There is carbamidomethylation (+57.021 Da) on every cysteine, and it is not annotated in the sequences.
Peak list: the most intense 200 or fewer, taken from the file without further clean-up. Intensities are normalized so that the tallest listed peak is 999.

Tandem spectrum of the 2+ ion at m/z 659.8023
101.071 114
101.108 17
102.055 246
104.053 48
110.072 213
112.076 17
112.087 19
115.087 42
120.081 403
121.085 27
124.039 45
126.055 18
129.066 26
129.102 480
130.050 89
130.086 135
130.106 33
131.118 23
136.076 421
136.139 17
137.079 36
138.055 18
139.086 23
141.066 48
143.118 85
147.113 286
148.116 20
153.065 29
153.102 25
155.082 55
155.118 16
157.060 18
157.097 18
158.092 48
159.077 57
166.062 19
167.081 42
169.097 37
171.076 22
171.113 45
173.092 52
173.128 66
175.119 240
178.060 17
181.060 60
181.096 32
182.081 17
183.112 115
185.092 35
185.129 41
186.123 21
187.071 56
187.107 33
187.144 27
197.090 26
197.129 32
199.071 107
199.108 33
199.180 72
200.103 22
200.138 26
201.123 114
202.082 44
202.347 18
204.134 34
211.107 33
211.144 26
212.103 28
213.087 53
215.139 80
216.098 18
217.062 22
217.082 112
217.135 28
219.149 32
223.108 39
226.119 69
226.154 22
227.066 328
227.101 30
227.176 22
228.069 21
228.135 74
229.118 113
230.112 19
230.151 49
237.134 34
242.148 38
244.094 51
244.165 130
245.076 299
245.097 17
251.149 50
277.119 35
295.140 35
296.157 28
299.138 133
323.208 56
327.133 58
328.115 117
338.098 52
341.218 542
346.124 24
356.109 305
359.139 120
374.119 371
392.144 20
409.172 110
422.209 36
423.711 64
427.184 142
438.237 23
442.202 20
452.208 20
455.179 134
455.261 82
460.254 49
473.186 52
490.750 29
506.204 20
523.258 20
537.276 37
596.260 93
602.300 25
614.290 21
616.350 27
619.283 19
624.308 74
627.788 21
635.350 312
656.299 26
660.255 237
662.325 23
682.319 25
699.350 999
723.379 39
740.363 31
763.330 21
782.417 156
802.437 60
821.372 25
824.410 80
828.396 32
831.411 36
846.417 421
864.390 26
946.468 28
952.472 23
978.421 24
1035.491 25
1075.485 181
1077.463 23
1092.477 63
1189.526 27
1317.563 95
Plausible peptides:
- EDEVFPM[+15.9949]NPPK: 99%
Formula: C58H87N13O20S; Calculated mass: 1317.5911 Da; Error: -0.8 ppm; Matched intensity: 53%; Protein match: Myosin heavy chain, fast skeletal muscle-like (LOC100537594, A0AC58IFB1); Position in protein: 73-83; Stretches of unproven order: E1-D2
Marked peaks: 147.113 [y1] | 244.165 [y2] | 341.218 [y3] | 455.261 [y4] | 602.300 [y5] | 699.350 [y6] | 846.417 [y7] | 423.711 [y7^2] | 245.076 [b2] | 374.119 [b3] | 473.186 [b4] | 129.102 [y1-H2O] | 130.086 [y1-NH3] | 226.154 [y2-H2O] | 323.208 [y3-H2O] | 438.237 [y4-NH3] | 635.350 [y6-CH4SO] | 682.319 [y6-NH3] | 782.417 [y7-CH4SO] | 227.066 [b2-H2O] | 356.109 [b3-H2O] | 455.179 [b4-H2O] | 102.055 [a1] | 217.082 [a2] | 346.124 [a3] | 201.123 [internal EV-CO] | 211.107 [internal EV-H2O] | 212.103 [internal NP] | 229.118 [internal EV] | 245.097 [internal PM[+15.9949]] | 359.139 [internal PM[+15.9949]N] | 506.204 [internal FPM[+15.9949]N] | 101.108 [imm K] | 104.053 [imm M] | 120.081 [imm F] | 121.085 [imm F+i] | 130.106 [y1-H2O+i] | 148.116 [y1+i] | 228.069 [b2-H2O+i]

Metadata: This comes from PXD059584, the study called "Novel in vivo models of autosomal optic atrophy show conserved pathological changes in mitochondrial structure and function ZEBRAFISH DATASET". The sample material stems from Danio rerio. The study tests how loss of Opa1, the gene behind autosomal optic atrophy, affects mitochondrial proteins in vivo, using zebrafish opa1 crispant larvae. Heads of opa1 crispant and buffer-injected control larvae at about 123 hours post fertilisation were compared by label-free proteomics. Sample conditions: material: larval heads. Digested with trypsin. Instrument = Q Exactive. Where isotope peaks gave a fragment's charge, it was converted to its singly charged m/z.